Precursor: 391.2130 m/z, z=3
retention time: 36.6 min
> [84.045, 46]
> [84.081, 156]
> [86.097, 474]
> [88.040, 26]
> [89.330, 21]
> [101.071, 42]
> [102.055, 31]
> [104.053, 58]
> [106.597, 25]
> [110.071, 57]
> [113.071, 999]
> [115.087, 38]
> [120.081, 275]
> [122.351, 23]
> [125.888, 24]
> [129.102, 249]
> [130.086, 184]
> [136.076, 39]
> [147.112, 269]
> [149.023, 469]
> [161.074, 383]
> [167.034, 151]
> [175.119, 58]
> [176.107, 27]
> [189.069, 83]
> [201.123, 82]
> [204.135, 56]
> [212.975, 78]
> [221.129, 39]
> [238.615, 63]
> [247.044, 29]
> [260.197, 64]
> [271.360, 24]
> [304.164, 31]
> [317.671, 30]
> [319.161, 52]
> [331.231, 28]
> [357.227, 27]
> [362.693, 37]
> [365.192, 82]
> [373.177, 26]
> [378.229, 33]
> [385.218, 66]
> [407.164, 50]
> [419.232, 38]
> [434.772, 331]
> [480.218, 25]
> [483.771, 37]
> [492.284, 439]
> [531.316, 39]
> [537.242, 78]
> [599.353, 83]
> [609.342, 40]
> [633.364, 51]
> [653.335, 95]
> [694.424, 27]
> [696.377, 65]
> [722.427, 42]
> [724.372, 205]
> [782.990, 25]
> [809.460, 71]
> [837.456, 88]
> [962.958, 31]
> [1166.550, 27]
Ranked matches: {"GMDLRPGNALK": "high, 99%"}
Modifications: none; Elemental formula: C49H86N16O15S; Calculated monoisotopic mass: 1170.6179 Da; Mass error: -0.6 ppm; Cleavages seen: 7 of 10; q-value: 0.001; From protein: Leucine rich repeat containing 47 (LRRC47, A0AAA9TA93); Location: 404-414; Protein's organism: Bos taurus
Peak labels:
m/z 147.112: y1
m/z 260.197: y2
m/z 331.231: y3
m/z 599.353: y6
m/z 378.229: y7^2
m/z 434.772: y8^2
m/z 492.284: y9^2
m/z 189.069: b2
m/z 129.102: y1-H2O
m/z 130.086: y1-NH3
m/z 483.771: y9-NH3^2
m/z 161.074: a2
m/z 385.218: internal DLR
m/z 84.081: imm(K-NH3)
m/z 86.097: imm(L/I)
m/z 88.040: imm(D)
m/z 104.053: imm(M)

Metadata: Origin (species): Bos taurus. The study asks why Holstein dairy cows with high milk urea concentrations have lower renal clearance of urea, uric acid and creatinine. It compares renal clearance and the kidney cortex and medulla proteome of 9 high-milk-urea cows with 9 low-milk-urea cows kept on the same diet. Recorded for this sample: strain: German Holstein; material: kidney cortex and medulla; medium: total mixed ration, 15% crude protein. Cleavage enzyme: trypsin. Instrument used: Q Exactive HF.